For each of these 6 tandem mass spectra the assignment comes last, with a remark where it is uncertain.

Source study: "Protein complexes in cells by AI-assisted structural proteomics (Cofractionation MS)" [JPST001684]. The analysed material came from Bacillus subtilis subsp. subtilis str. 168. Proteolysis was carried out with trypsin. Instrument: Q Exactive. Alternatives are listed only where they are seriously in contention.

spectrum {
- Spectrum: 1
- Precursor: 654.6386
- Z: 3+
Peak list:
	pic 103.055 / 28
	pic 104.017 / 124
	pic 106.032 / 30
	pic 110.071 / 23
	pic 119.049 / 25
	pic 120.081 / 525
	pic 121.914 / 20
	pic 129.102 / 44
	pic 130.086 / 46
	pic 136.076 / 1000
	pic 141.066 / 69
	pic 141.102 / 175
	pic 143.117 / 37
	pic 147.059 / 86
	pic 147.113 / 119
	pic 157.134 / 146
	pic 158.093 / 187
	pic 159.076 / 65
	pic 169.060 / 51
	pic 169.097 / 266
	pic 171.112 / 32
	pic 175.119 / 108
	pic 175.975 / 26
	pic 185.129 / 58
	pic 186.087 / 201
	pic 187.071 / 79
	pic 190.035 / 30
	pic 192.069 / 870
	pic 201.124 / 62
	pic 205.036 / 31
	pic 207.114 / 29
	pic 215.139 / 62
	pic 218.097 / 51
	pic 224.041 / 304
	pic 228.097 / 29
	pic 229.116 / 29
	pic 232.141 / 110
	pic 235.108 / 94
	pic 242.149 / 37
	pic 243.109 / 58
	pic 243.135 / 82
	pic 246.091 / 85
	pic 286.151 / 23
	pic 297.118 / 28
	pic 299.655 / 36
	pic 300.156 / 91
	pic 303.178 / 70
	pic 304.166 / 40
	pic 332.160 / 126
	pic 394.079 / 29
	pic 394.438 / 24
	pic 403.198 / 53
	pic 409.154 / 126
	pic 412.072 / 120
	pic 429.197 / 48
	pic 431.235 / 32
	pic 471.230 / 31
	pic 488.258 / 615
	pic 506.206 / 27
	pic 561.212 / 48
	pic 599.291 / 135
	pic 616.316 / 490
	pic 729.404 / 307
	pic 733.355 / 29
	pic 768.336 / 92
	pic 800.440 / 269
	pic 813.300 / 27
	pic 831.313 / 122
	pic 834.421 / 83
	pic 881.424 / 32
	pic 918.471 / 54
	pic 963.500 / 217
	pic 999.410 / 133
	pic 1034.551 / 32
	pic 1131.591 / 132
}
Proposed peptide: C[+71.0371]AYC[+71.0371]TFPAYAIQGQAGR (strong)
Organism: Bacillus subtilis
Neutral mass: 1960.894 Da
Fragment assignments: 120.081 F immonium; 136.076 Y immonium; 141.102 internal PA-CO; 147.059 a(1); 157.134 internal AI-CO; 158.093 y(1)-NH3; 169.097 internal PA; 175.119 y(1); 185.129 internal AI; 186.087 internal QG; 207.114 internal AY-CO; 218.097 a(2); 232.141 y(2); 235.108 internal AY; 242.149 internal IQ; 246.091 b(2); 286.151 y(3)-NH3; 303.178 y(3); 332.160 internal PAY; 403.198 internal PAYA; 409.154 b(3); 431.235 y(4); 471.230 y(5)-NH3; 488.258 y(5); 599.291 y(6)-NH3; 616.316 y(6); 729.404 y(7); 800.440 y(8); 813.300 b(6)-H2O; 831.313 b(6); 963.500 y(9); 999.410 b(8); 1034.551 y(10); 1131.591 y(11)

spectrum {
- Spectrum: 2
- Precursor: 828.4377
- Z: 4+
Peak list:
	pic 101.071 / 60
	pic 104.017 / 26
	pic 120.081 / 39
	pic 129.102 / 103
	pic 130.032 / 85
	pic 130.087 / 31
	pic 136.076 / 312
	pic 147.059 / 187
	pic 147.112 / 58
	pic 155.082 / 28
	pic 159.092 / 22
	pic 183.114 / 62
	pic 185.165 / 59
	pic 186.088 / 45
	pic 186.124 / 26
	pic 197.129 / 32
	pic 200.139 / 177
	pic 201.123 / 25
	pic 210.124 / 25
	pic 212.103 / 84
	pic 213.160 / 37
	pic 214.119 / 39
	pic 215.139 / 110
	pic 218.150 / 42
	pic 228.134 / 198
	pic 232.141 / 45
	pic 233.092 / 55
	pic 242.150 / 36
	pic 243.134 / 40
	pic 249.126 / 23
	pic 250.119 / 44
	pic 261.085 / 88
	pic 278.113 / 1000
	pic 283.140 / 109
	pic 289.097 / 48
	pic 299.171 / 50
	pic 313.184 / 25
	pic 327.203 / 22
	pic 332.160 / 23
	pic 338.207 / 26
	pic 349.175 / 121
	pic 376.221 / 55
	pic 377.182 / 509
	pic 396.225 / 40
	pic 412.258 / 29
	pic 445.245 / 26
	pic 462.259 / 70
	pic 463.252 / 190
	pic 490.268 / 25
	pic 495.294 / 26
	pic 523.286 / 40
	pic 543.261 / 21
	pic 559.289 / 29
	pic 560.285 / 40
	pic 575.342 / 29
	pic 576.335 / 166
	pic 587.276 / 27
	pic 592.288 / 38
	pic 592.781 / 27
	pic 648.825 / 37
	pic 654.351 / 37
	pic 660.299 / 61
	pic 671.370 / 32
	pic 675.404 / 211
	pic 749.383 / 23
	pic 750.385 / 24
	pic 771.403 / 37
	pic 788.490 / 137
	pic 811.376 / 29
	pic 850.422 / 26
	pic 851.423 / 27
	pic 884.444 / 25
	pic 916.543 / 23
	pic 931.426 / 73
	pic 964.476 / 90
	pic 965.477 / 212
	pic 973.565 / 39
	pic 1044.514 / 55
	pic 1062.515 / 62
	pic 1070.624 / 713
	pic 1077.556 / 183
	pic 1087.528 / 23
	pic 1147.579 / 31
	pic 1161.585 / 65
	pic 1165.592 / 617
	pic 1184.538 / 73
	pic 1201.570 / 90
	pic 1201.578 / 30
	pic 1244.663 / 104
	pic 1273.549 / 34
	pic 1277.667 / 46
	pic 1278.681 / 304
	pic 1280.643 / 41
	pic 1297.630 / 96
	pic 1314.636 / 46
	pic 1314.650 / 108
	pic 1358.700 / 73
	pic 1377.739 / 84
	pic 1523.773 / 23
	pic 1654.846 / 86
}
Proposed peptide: QVTDKVTEEGNLVQLANLNC[+71.0371]PGQIVISGTAK (strong)
Organism: Bacillus subtilis
Neutral mass: 3309.722 Da
Fragment assignments: 101.071 a(1); 129.102 y(1)-H2O; 130.087 y(1)-NH3; 147.112 y(1); 200.139 a(2); 201.123 y(2)-NH3; 210.124 b(2)-H2O; 218.150 y(2); 228.134 b(2); 283.140 internal PGQ; 299.171 internal LAN; 313.184 internal QLA; 327.203 internal NLV; 338.207 y(7)^2; 376.221 y(4); 396.225 internal PGQI; 412.258 internal VQLA; 445.245 y(5)-H2O; 463.252 y(5); 495.294 internal PGQIV; 576.335 y(6); 592.288 b(11)-H2O^2; 592.781 b(11)-NH3^2; 648.825 b(12)-H2O^2; 654.351 b(6)-NH3; 671.370 b(6); 675.404 y(7); 771.403 b(14)^2; 788.490 y(8); 884.444 b(8)-NH3; 916.543 y(9); 973.565 y(10); 1070.624 y(11); 1087.528 b(10); 1184.538 b(11)-NH3; 1201.570 b(11); 1244.663 y(12); 1297.630 b(12)-NH3; 1314.650 b(12); 1358.700 y(13); 1523.773 b(14)-H2O; 1654.846 b(15)

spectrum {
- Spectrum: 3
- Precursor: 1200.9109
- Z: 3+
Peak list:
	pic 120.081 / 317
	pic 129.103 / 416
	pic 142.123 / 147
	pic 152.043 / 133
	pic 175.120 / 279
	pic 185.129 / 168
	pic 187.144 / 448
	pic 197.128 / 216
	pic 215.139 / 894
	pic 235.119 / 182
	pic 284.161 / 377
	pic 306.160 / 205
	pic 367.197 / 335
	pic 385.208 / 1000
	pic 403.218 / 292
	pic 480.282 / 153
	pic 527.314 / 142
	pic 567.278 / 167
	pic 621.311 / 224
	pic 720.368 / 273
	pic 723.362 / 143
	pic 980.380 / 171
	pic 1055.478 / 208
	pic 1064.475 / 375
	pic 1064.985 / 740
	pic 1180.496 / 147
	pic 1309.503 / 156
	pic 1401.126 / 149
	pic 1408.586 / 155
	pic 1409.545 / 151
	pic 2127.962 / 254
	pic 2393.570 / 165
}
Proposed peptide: ITSTIAESIVETLDPHGVMVVVEAEHMC[+71.0371]MTMR (strong)
Organism: Bacillus subtilis
Neutral mass: 3599.711 Da
Fragment assignments: 175.120 y(1); 185.129 internal IA; 187.144 a(2); 197.128 b(2)-H2O; 215.139 b(2); 235.119 internal PH; 284.161 b(3)-H2O; 306.160 y(2); 385.208 b(4)-H2O; 403.218 b(4); 980.380 y(7); 1055.478 y(18)-H2O^2; 1064.475 y(18)^2; 1064.985 y(18)^2 M+1; 1180.496 y(9); 1309.503 y(10); 1408.586 y(11); 2127.962 y(18)

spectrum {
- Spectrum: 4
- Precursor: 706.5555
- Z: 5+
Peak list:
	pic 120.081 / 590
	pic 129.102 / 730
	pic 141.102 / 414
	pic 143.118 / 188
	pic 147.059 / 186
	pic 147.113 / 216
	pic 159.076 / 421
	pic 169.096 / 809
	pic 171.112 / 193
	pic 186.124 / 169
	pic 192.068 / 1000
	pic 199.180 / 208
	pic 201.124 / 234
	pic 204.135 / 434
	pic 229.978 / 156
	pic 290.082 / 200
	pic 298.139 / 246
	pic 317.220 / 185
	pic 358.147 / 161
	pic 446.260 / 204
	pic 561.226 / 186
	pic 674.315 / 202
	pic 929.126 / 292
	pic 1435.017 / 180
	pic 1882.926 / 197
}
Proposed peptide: TGIDC[+71.0371]LAPALGSVHGPYKGEPNLGFKEMEEIGK (weak)
Neutral mass: 3527.741 Da
Fragment assignments: 120.081 F immonium; 129.102 y(1)-H2O; 147.113 y(1); 159.076 b(2); 186.124 y(2)-H2O; 204.135 y(2); 317.220 y(3); 446.260 y(4); 561.226 b(5); 674.315 b(6)

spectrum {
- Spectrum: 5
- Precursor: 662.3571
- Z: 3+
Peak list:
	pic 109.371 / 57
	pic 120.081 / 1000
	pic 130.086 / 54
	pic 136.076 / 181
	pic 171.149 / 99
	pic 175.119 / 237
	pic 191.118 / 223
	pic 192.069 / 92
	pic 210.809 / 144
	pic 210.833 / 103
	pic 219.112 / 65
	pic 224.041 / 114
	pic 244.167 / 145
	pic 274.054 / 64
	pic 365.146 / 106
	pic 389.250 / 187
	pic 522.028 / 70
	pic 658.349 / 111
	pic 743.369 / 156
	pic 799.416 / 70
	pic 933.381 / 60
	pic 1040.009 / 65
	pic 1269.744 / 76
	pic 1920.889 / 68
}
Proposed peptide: EQLRTDLPAFRPGDTLR (strong)
Formula: C86H141N27O27
Calculated mass: 1984.0490 Da
Error: +0.2 ppm
Matched intensity: 58%
Organism: Bacillus subtilis
Neutral mass: 1984.049 Da
Order not fixed by the main ion series: E1-D6, L7-R11, P12-D14, T15-L16
Fragment assignments: 120.081 F immonium; 175.119 y(1); 191.118 internal AF-CO; 219.112 internal AF; 389.250 y(3); 658.349 y(6); 743.369 b(6); 799.416 y(14)-NH3^2

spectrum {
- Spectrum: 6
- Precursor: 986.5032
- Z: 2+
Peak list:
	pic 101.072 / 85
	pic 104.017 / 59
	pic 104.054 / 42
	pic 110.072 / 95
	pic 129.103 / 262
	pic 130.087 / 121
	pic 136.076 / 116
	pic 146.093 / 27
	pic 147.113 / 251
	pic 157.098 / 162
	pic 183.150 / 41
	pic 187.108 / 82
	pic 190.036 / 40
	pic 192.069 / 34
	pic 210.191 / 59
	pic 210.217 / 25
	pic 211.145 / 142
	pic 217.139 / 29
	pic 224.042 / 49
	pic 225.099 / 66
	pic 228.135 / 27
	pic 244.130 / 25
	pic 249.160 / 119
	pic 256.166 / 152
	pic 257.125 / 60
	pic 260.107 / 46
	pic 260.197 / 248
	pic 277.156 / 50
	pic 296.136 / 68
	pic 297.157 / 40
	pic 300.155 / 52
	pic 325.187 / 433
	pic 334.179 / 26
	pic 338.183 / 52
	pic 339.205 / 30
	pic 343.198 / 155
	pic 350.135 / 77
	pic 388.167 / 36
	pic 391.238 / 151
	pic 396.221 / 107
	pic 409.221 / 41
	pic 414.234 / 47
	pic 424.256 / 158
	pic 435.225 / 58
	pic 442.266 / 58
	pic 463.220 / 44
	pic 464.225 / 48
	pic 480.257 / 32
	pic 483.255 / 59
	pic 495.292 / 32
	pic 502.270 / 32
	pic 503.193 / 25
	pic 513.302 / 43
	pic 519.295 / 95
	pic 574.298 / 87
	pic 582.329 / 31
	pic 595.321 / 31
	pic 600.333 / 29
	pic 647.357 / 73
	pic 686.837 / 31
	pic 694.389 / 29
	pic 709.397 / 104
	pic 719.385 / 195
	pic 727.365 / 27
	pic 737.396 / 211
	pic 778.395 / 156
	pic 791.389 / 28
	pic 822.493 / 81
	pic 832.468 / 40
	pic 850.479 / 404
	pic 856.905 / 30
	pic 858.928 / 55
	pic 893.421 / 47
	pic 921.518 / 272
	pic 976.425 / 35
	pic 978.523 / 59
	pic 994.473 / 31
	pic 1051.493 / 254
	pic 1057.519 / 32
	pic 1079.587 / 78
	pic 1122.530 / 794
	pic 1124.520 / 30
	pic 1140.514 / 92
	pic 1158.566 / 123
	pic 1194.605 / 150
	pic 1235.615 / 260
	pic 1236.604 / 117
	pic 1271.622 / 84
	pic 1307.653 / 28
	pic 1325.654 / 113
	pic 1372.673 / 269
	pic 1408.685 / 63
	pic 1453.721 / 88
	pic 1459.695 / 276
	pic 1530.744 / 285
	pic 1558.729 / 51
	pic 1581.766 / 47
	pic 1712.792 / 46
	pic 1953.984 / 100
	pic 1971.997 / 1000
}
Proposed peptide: GVVSVASHIAGTDMQQMIK (very strong)
Formula: C83H142N24O27S2
Calculated mass: 1970.9918 Da
Error: +0.0 ppm
Matched intensity: 77%
Organism: Bacillus subtilis
Neutral mass: 1970.992 Da
Order not fixed by the main ion series: G1-V2
Fragment assignments: 101.072 Q immonium; 104.054 M immonium; 110.072 H immonium; 129.103 a(2); 130.087 y(1)-NH3; 147.113 y(1); 157.098 b(2); 187.108 internal VS; 225.099 internal SH; 256.166 b(3); 257.125 internal QQ; 260.107 internal MQ; 260.197 y(2); 296.136 internal ASH; 325.187 b(4)-H2O; 338.183 internal SHI; 343.198 b(4); 388.167 internal MQQ; 391.238 y(3); 409.221 internal ASHI; 424.256 b(5)-H2O; 442.266 b(5); 495.292 b(6)-H2O; 502.270 y(4)-NH3; 503.193 internal DMQQ; 513.302 b(6); 519.295 y(4); 582.329 b(7)-H2O; 600.333 b(7); 647.357 y(5); 686.837 y(12)^2; 709.397 a(8); 719.385 b(8)-H2O; 727.365 b(15)^2; 737.396 b(8); 778.395 y(6); 791.389 b(16)^2; 832.468 b(9)-H2O; 850.479 b(9); 856.905 b(17)^2; 858.928 y(16)^2; 893.421 y(7); 921.518 b(10); 994.473 y(8); 1051.493 y(9); 1079.587 b(12); 1122.530 y(10); 1194.605 b(13); 1235.615 y(11); 1307.653 b(14)-H2O; 1325.654 b(14); 1372.673 y(12); 1453.721 b(15); 1459.695 y(13); 1530.744 y(14); 1581.766 b(16); 1971.997 parent